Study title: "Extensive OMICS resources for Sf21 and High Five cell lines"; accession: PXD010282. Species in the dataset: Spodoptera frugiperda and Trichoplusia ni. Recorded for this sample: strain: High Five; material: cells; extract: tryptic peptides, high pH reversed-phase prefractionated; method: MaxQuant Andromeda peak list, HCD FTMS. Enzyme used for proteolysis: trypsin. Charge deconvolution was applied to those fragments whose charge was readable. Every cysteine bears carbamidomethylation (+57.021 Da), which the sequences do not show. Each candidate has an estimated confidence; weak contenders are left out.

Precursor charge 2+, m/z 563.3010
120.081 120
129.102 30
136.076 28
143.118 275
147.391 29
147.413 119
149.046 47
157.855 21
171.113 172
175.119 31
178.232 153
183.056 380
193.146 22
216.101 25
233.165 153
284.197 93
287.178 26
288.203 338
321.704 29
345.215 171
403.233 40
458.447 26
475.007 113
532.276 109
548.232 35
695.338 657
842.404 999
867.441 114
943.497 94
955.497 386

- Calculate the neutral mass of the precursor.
  1124.587 Da, which is the difference m/z − 1.00728 multiplied by 2.

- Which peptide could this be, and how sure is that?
    GIIFYEDLR [secure, 99%]

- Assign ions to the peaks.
    175.119 y1
  288.203 y2
  403.233 y3
  532.276 y4
  695.338 y5
  842.404 y6
  955.497 y7
  171.113 b2
  284.197 b3
  143.118 a2
  120.081 Imm-F
  136.076 Imm-Y

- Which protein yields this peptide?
  GTP-binding protein 10 homolog (LOC113504435, A0A7E5WQ93, Trichoplusia ni), residues 198 to 206.

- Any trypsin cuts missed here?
  No.

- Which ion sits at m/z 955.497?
  Ion y7 is the peak at m/z 955.497: the last 7 residues (IFYEDLR), charge 1+.